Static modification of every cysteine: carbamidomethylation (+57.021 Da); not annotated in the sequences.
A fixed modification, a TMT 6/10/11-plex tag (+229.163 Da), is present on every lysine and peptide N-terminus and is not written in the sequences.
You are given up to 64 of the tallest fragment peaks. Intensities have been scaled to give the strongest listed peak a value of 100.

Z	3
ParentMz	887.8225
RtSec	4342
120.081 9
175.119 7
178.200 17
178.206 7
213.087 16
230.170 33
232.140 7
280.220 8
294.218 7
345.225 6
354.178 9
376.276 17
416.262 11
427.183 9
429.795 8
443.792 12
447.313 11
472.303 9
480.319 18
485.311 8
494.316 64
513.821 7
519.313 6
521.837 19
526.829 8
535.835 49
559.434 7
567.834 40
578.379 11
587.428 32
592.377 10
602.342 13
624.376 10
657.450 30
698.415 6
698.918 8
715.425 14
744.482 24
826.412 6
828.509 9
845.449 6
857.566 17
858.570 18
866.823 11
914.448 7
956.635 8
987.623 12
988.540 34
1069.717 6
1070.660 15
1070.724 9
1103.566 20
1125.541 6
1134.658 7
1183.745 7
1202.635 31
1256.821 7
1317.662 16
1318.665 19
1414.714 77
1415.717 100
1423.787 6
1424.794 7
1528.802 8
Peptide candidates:
- KPTTTM[+15.9949]IPDVDCLLWAIGR, probability 99%
Modifications: oxidation on M6 | Formula: C113[13C]8H199N27[15N]2O33S2 | Mass error: +0.8 ppm | Matched intensity: 61% | Backbone bonds with an ion: 16 of 18 | Species: Mus musculus | Precursor neutral mass: 2660.446 Da | Residues the ladder does not order: P2-T4
Fragment ions: 175.119 = y(1); 232.140 = y(2); 345.225 = y(3); 416.262 = y(4); 602.342 = y(5); 715.425 = y(6); 828.509 = y(7); 988.540 = y(8); 1103.566 = y(9); 1202.635 = y(10); 1317.662 = y(11); 1414.714 = y(12); 587.428 = b(1); 294.218 = b(1)^2; 443.792 = b(4)^2; 987.623 = b(5); 494.316 = b(5)^2; 1134.658 = b(6); 567.834 = b(6)^2; 624.376 = b(7)^2; 485.311 = b(5)-18^2; 1070.660 = b(6)-64; 1183.745 = b(7)-64; 559.434 = a(1); 213.087 = int. PD; 427.183 = int. PDVD; 230.170 = intact tag; 1318.665 = y(11)+i; 1415.717 = y(12)+i

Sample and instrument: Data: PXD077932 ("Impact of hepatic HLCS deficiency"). Species sampled: Mus musculus. The sample: run type: fraction series; material: liver; genotype: Hlcs floxed; time: 24 h fasted; tmt mix: eGFP-injected control and iCre-injected Hlcs liver knockout; fraction: 12. Proteins were proteolysed with trypsin. Spectra were recorded on Orbitrap Fusion Lumos using HCD fragmentation.